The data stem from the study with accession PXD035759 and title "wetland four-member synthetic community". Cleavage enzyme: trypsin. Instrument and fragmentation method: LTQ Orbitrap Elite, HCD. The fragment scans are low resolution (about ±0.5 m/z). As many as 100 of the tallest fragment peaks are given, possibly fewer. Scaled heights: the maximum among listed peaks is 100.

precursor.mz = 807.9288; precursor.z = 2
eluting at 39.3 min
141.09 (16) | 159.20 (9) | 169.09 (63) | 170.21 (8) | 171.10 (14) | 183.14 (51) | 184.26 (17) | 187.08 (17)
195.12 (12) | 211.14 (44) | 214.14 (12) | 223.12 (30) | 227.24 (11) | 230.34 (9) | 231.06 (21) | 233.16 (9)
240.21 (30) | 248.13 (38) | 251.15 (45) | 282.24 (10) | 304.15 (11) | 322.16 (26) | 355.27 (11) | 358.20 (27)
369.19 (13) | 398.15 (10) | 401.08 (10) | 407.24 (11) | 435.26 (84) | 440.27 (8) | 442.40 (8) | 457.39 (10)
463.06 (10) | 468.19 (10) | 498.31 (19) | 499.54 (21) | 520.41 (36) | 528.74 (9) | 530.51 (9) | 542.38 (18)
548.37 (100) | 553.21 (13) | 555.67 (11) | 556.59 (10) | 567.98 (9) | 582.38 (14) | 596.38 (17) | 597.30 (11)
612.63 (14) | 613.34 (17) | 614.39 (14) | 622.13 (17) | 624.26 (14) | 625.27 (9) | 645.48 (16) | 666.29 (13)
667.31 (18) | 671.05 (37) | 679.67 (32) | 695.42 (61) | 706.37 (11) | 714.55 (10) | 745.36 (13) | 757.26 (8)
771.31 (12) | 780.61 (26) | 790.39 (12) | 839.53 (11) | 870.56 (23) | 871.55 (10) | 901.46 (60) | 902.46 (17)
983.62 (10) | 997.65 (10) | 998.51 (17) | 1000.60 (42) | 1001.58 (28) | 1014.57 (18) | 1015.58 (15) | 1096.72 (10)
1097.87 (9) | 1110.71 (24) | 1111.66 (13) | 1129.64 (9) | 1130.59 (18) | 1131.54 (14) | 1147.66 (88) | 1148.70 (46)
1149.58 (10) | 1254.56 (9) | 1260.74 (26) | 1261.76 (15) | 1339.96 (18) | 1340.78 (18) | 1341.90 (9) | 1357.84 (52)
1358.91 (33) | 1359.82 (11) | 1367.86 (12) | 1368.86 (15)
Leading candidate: VSAPLFVRPETGLND
Estimated probability: 0.99
Molecular formula: C72H115N19O23
Monoisotopic mass: 1613.8413 Da
Error: +1.1 ppm
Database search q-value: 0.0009
Protein match: Aspartate--ammonia ligase (asnA, B8I6R1)
Protein positions: 43-57
Peptide ends: one end was not made by the enzyme
Peak identities: 248.13 (y2), 745.36 (y7), 901.46 (y8), 1000.60 (y9), 1147.66 (y10), 1260.74 (y11), 1357.84 (y12), 679.67 (y12^2), 187.08 (b2), 355.27 (b4), 714.55 (b7), 870.56 (b8), 1096.72 (b10), 1367.86 (b13), 1129.64 (y10-H2O), 1130.59 (y10-NH3), 1340.78 (y12-NH3), 169.09 (b2-H2O), 240.21 (b3-H2O), 159.20 (a2), 440.27 (a5), 871.55 (b8 iso1), 902.46 (y8 iso1), 1001.58 (y9 iso1), 1131.54 (y10-NH3 iso1), 1148.70 (y10 iso1), 1261.76 (y11 iso1), 1341.90 (y12-NH3 iso1), 1358.91 (y12 iso1)